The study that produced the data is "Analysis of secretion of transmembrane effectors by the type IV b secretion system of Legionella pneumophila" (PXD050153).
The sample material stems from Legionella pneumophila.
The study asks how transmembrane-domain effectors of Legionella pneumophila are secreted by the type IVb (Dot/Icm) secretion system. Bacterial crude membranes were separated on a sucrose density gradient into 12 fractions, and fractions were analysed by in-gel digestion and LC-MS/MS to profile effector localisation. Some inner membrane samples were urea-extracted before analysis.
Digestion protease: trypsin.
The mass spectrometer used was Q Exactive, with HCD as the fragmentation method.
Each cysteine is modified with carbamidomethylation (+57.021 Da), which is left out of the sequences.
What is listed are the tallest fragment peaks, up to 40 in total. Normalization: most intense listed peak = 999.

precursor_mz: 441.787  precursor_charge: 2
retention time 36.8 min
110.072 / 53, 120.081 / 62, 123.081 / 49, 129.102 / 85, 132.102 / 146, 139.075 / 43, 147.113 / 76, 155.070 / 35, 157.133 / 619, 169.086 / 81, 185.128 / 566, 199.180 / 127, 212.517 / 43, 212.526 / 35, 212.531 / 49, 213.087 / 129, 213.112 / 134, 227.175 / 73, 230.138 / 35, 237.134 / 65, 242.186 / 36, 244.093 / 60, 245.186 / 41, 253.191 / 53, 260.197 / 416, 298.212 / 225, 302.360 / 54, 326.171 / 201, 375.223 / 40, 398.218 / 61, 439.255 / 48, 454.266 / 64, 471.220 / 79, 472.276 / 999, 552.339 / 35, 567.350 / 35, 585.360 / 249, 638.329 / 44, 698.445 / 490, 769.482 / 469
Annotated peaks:
m/z 129.102: y1-H2O
m/z 147.113: y1
m/z 157.133: a2
m/z 185.128: b2
m/z 199.180: LL-CO internal
m/z 213.087: PD internal
m/z 227.175: LL internal
m/z 242.186: y2-H2O
m/z 260.197: y2
m/z 298.212: b3
m/z 326.171: LPD internal
m/z 375.223: y3
m/z 439.255: LLPD internal
m/z 454.266: y4-H2O
m/z 472.276: y4
m/z 567.350: y5-H2O
m/z 585.360: y5
m/z 698.445: y6
m/z 769.482: y7
Leading candidate: IALLPDLK
Posterior probability: 99%
Mods: none; Formula: C42H75N9O11; Explained intensity: 80%; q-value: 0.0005; Residues the ladder does not order: none